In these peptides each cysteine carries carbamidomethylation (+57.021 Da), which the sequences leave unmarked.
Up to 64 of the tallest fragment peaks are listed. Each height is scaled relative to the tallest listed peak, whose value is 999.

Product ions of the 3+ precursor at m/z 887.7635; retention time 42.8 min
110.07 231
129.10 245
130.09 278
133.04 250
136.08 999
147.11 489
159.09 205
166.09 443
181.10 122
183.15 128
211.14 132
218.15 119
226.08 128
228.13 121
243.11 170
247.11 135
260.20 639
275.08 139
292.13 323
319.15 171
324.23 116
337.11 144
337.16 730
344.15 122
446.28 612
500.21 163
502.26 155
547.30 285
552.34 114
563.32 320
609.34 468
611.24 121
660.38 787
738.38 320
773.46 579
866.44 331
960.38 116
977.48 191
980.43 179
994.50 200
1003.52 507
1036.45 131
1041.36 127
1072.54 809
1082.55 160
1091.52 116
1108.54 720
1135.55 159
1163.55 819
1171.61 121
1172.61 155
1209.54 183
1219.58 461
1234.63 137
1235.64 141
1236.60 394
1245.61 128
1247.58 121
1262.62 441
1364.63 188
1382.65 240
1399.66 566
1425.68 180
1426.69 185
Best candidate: AQHPLILDDCVYQNQQEYWLK
ID confidence: 99%
Could also be: none
Formula: C120H177N31O36S
Theoretical neutral mass: 2660.2693 Da
Matched intensity: 75%
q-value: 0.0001
Stretches of unproven order: A1-H3, P4-L5
Annotation: y1 = 147.11; y2 = 260.20; y3 = 446.28; y4 = 609.34; y5 = 738.38; y6 = 866.44; y7 = 994.50; y8 = 1108.54; y9 = 1236.60; y10 = 1399.66; b3 = 337.16; b5 = 547.30; b6 = 660.38; b7 = 773.46; b9 = 1003.52; b9++ = 502.26; b10 = 1163.55; b11 = 1262.62; b12 = 1425.68; y1-H2O = 129.10; y1-NH3 = 130.09; y8-NH3 = 1091.52; y9-NH3 = 1219.58; b3-H2O = 319.15; a10 = 1135.55; a11 = 1234.63; int. PL-CO = 183.15; int. PL = 211.14; int. QN = 243.11; int. YQ = 292.13; int. PLI = 324.23; int. LDD = 344.15; int. NQQE = 500.21; int. PLILD = 552.34; H immonium = 110.07; C(cam) immonium = 133.04; Y immonium = 136.08; W immonium = 159.09; a11 iso1 = 1235.64; b12 iso1 = 1426.69

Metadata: Derived from Prevotella intermedia ATCC 25611 = DSM 20706. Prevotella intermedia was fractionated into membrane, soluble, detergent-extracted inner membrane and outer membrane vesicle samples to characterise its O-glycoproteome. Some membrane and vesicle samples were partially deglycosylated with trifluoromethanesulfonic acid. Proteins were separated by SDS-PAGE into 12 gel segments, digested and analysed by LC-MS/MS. Experimental condition: strain: ATCC 25611. Peptides were produced with trypsin as the protease. The mass spectrometer was Orbitrap Fusion Lumos.